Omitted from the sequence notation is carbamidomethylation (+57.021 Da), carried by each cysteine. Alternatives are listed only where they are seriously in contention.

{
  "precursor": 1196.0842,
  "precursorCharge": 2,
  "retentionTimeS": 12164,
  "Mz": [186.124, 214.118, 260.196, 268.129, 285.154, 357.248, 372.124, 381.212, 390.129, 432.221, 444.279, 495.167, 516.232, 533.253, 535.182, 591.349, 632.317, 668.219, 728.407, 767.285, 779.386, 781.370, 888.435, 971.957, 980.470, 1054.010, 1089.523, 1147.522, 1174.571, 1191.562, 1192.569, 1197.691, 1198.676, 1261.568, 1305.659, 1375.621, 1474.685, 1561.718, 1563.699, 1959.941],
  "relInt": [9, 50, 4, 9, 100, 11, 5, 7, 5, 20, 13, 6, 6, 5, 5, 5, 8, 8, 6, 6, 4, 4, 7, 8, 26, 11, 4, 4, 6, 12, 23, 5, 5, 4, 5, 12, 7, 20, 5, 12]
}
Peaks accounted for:
- 260.196: y_2+ +LK
- 357.248: y_3+ +P
- 444.279: y_4+ +S
- 591.349: y_5+ +F
- 728.407: y_6+ +H
- 888.435: y_7+ +C
- 1147.522: y_9+ +CV
- 1261.568: y_10+ +N
- 1375.621: y_11+ +N
- 1474.685: y_12+ +V
- 1561.718: y_13+ +S
- 781.370: y_13++
- 1959.941: y_17+
- 980.470: y_17++
- 1054.010: y_18++ +F
- 1089.523: y_19++ +A
- 214.118: b_2+ +[Carbamyl]-GI
- 285.154: b_3+ +A
- 432.221: b_4+ +F
- 971.957: y_17-NH3++
- 186.124: a_2+
Rank 1: [Carbamyl]-GIAFPTSISVNNCVCHFSPLK
Assignment confidence: 0.99
Not ruled out: -
Modified residues: carbamylation on the N-terminus
Calculated mass: 2390.1511 Da
Error: +1.1 ppm
Matched intensity: 71%
Cleavages seen: 14 of 20
Protein match: Proliferation-associated protein 2G4 (PA2G4, Q9UQ80)
Species: Homo sapiens
Observed mass: 2390.154 Da

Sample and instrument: Material from Homo sapiens was analysed. Conditions of this sample: material: glioblastoma cell line cells. Fragmentation type: HCD.